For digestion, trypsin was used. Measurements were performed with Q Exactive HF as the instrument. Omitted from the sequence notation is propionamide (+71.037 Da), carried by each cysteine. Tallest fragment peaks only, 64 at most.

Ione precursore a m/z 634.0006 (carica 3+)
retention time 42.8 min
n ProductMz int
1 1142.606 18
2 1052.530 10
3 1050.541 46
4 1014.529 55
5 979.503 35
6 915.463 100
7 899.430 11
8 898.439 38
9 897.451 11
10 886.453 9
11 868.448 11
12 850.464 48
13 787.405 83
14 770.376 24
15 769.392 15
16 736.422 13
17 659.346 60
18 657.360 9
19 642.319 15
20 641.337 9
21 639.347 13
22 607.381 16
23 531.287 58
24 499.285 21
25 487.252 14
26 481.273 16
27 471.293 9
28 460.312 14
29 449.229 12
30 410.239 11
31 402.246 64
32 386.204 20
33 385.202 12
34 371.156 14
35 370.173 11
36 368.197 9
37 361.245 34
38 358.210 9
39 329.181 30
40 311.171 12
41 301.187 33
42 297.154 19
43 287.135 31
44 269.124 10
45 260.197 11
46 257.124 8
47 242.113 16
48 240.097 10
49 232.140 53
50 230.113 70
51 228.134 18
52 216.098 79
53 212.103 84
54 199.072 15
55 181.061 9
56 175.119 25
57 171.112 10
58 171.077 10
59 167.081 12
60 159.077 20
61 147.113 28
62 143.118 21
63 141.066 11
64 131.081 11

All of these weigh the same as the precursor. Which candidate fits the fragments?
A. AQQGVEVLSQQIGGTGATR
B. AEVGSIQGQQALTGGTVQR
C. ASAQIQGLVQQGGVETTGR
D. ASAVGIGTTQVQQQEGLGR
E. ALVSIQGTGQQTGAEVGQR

It's D: ASAVGIGTTQVQQQEGLGR. Count the b and y ions that match: 1 for A, 3 for B, 4 for C, 15 for D and 2 for E.

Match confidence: high
Peak assignments: 131.081 is a2+, 141.066 is b2-H2O+, 143.118 is int(AV-CO), 159.077 is b2+, 171.112 is int(AV), 175.119 is y1+, 212.103 is b3-H2O+, 228.134 is int(QV), 230.113 is b3+, 232.140 is y2+, 257.124 is int(QQ), 301.187 is a4+, 311.171 is b4-H2O+, 329.181 is b4+, 358.210 is a5+, 368.197 is b5-H2O+, 385.202 is y7-H2O++, 386.204 is b5+, 402.246 is y4+, 449.229 is y8-H2O++, 471.293 is a6+, 481.273 is b6-H2O+, 499.285 is b6+, 531.287 is y5+, 639.347 is b8-H2O+, 641.337 is y6-H2O+, 642.319 is y6-NH3+, 657.360 is b8+, 659.346 is y6+, 769.392 is y7-H2O+, 770.376 is y7-NH3+, 787.405 is y7+, 868.448 is b10-H2O+, 886.453 is b10+, 897.451 is y8-H2O+, 898.439 is y8-NH3+, 915.463 is y8+, 1014.529 is y9+